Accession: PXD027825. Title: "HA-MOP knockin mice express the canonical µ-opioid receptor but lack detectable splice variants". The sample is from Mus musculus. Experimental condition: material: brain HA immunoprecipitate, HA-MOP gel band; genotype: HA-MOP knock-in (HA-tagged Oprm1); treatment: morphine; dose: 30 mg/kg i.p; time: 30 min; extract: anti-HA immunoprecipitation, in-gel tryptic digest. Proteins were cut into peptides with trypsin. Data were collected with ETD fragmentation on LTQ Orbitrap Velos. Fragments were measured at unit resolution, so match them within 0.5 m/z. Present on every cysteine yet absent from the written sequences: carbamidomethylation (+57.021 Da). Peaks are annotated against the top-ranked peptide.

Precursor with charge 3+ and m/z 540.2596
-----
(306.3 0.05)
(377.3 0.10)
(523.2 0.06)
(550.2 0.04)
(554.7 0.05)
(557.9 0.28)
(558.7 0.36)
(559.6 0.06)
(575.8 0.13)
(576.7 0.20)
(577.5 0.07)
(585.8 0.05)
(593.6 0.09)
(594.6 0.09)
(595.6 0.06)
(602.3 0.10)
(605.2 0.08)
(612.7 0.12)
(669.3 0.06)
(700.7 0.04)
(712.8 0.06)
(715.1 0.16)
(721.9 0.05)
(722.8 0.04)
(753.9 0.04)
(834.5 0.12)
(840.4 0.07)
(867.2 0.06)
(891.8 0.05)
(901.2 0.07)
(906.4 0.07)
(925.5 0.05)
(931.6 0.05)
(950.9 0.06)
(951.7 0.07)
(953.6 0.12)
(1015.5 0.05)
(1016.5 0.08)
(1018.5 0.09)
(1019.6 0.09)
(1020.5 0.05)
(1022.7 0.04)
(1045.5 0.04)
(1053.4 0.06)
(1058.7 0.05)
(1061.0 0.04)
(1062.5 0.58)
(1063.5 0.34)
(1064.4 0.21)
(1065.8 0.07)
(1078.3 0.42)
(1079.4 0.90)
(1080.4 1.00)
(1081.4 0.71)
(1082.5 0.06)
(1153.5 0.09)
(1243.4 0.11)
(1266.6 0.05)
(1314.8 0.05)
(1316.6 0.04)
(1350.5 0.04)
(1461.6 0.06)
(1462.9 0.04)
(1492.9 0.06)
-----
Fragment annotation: 377.3 [z3] | 576.7 [z10²⁺] | 602.3 [z5] | 605.2 [c5] | 715.1 [z12²⁺] | 834.5 [c7] | 1015.5 [z9] | 1018.5 [c9] | 1243.4 [c11] | 1461.6 [c13]
Likeliest peptide: SSYLHQTSPQPAM[Oxidation]R, probable
Elemental formula: C68H107N21O23S | Mass error: +0.0 ppm | Intensity explained: 12% | Cleavages seen: 7 of 13 | Source protein: Serine/threonine-protein kinase PAK 5 (Pak5, Q8C015) | Location: 270-283 | Measured neutral mass: 1617.757 Da | Order taken from the database: Y3-L4, Q6-T7, S8-P9, Q10-P11, A12-M13